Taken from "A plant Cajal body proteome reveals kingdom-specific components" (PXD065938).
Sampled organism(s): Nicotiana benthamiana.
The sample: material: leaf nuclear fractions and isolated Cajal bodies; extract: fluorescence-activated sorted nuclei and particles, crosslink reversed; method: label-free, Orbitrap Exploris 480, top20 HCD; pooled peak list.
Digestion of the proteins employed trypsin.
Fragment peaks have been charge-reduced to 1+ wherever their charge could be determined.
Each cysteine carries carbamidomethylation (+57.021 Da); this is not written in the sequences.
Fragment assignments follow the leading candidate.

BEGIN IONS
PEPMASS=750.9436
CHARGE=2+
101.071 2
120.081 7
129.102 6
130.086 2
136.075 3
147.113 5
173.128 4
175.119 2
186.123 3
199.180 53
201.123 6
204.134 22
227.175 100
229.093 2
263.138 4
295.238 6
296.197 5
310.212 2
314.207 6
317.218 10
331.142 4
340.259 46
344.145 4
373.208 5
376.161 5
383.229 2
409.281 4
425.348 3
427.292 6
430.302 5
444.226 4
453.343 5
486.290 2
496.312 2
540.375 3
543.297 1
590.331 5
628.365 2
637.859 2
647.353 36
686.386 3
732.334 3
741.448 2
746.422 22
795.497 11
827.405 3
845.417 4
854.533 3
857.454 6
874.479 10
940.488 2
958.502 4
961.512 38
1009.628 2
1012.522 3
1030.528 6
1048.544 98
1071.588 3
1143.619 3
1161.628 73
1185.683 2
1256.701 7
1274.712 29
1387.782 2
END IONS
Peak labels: 147.113 is y1, 204.134 is y2, 317.218 is y3, 430.302 is y4, 590.331 is y5, 647.353 is y6, 746.422 is y7, 874.479 is y8, 961.512 is y9, 1048.544 is y10, 1161.628 is y11, 1274.712 is y12, 637.859 is y12²⁺, 227.175 is b2, 340.259 is b3, 453.343 is b4, 540.375 is b5, 854.533 is b8, 1071.588 is b10, 129.102 is y1-H2O, 130.086 is y1-NH3, 186.123 is y2-H2O, 857.454 is y8-NH3, 1030.528 is y10-H2O, 1143.619 is y11-H2O, 1256.701 is y12-H2O, 199.180 is a2, 425.348 is a4, 173.128 is int(LS-CO), 201.123 is int(LS), 296.197 is int(ILS-H2O), 314.207 is int(ILS), 331.142 is int(GCL), 427.292 is int(LILS), 444.226 is int(GCLL), 101.071 is Q immonium
Leading candidate: LLILSSQVGCLLGK (almost certain, 99%)
Calculated monoisotopic mass: 1499.8745 Da; Precursor error: -1.3 ppm; Matched intensity: 87%; Cleavages seen: 12 of 13; Protein: KH domain-containing protein At4g18375 (LOC107774425, A0A1S3YB46); Residues: 179-192; Precursor neutral mass: 1499.873 Da